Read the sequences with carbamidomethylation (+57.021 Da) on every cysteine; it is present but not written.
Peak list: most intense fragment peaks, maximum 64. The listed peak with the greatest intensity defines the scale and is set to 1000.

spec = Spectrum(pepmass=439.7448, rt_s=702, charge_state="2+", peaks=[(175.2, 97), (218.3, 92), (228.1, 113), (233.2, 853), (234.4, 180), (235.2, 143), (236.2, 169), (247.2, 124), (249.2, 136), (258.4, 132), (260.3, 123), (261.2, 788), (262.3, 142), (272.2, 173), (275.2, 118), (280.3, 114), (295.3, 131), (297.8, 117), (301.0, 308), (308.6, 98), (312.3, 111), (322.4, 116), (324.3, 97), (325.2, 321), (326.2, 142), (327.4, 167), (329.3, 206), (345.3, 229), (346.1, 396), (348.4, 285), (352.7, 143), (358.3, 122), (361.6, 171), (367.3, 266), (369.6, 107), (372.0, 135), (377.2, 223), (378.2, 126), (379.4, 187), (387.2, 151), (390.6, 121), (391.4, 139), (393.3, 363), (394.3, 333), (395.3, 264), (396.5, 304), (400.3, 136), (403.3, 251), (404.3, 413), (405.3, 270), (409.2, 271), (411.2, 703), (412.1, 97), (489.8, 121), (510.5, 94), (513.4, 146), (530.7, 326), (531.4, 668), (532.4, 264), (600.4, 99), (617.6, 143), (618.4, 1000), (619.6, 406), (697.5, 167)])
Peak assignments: 531.4 y5; 618.4 y6 +S; 261.2 b2 +FL; 348.4 b3 +S; 272.2 y2-H2O; 329.3 y3-H2O; 513.4 y5-H2O; 600.4 y6-H2O; 233.2 a2; 619.6 y6 M+1
Assignment: FLSPSGHK[Label:13C(6)]
Posterior probability: 25%
Competing matches: none close
Observed mass: 877.475 Da

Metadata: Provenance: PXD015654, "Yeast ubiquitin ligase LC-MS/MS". The sample was prepared from Saccharomyces cerevisiae. Sample conditions: material: cells; medium: synthetic complete medium (SILAC light/heavy); time: early logarithmic phase. The protease here was trypsin. The fragmentation method was CID, and the measurements were made on LTQ Orbitrap Velos. Low-resolution MS/MS; allow 0.5 m/z on fragment masses.